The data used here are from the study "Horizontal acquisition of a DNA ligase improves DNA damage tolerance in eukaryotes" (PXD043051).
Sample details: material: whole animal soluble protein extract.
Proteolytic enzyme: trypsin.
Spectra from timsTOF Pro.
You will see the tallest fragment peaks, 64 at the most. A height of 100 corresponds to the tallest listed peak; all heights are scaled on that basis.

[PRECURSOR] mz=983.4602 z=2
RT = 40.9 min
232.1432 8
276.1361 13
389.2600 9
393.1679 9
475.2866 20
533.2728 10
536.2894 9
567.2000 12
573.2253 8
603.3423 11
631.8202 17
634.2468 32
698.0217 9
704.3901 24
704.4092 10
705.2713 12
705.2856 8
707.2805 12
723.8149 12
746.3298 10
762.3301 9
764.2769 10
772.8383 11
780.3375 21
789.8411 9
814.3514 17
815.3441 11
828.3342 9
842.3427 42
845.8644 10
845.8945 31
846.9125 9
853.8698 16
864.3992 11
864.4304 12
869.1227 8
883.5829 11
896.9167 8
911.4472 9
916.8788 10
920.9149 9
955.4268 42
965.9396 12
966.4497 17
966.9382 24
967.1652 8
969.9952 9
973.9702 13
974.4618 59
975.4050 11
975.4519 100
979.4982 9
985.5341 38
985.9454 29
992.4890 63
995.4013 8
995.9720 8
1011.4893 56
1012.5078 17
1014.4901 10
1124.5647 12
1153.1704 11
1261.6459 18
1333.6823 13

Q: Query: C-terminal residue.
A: That is lysine (K).

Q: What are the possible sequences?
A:
* FQQDDAHIFC[+57.0215]TQSQIK | very strong

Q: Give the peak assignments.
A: prec-H2O²⁺ at 974.46, y8 at 1011.49, b7 at 842.34, b8 at 955.43, b5 at 634.25, y14²⁺ at 845.89, y6 at 704.39, y4 at 475.29, y10 at 1261.65, a7 at 814.35, b14²⁺ at 853.87, b2 at 276.14, y7 at 864.43, y9 at 1124.56, y5 at 603.34, b12²⁺ at 746.33, b13²⁺ at 789.84, b6 at 705.29